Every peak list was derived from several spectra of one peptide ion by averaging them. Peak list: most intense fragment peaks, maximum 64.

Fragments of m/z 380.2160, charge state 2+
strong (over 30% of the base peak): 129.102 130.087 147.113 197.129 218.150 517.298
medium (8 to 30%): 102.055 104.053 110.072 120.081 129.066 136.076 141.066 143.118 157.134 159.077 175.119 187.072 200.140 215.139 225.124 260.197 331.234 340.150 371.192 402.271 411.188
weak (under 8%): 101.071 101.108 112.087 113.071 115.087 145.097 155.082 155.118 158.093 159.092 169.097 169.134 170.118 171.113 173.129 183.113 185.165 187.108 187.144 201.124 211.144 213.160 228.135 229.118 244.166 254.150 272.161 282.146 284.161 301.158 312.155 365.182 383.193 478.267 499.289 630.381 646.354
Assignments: y_1 +K 147.113; y_2 +A 218.150; y_3 +L 331.234; y_4 +A 402.271; y_5 +D 517.298; y_6 +L 630.381; y_1-H2O 129.102; y_1-NH3 130.087; y_2-H2O 200.140; y_2-NH3 201.124; y_5-H2O 499.289; b_2-H2O 225.124; b_3-H2O 340.150; b_4-H2O 411.188; a_1 102.055; a_2 215.139; int(DA-CO) 159.077; int(DA) 187.072; int(LD) 229.118; int(DALA) 371.192; imm K 101.108
Match: ELDALAK (secure)
Molecular formula: C33H58N8O12 | Matched intensity: 56%

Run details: The sample analysed here came from Escherichia coli. For these spectra the fragmentation method was HCD.